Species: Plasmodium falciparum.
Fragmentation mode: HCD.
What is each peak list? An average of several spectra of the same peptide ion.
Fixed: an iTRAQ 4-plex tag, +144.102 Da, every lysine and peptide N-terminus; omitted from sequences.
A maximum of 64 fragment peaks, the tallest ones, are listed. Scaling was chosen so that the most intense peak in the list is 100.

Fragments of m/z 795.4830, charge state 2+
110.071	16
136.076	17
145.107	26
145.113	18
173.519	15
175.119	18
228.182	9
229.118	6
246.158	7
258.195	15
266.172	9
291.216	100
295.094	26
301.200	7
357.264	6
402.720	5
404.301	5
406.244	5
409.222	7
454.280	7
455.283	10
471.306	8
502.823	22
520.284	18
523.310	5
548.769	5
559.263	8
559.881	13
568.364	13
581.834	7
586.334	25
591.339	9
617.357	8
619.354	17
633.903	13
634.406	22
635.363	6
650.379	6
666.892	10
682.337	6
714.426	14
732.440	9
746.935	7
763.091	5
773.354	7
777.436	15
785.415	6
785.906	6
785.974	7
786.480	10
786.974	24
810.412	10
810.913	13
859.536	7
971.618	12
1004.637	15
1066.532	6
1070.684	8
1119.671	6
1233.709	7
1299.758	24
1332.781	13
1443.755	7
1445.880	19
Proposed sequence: IVNDKIVNDK (prob. 99%)
Formula: C62[13C]9H124N17[15N]3O20; Calculated monoisotopic mass: 1588.9514 Da; Share of listed intensity explained: 51%; Cleavages seen: 9 of 9
Fragment annotation: tag ion = 145.107; b(1) = 258.195; y(1) = 291.216; b(2) = 357.264; y(2) = 406.244; b(3)-NH3 = 454.280; b(3) = 471.306; y(6)²⁺ = 502.823; y(3) = 520.284; b(4) = 586.334; y(8)²⁺ = 617.357; y(4) = 619.354; b(9)²⁺ = 650.379; y(9)²⁺ = 666.892; y(5)-H2O = 714.426; y(5) = 732.440; precursor-H2O²⁺ = 786.480; precursor-NH3²⁺ = 786.974; b(6) = 971.618; y(6) = 1004.637; b(7) = 1070.684; y(7) = 1119.671; y(8) = 1233.709; b(9) = 1299.758; y(9) = 1332.781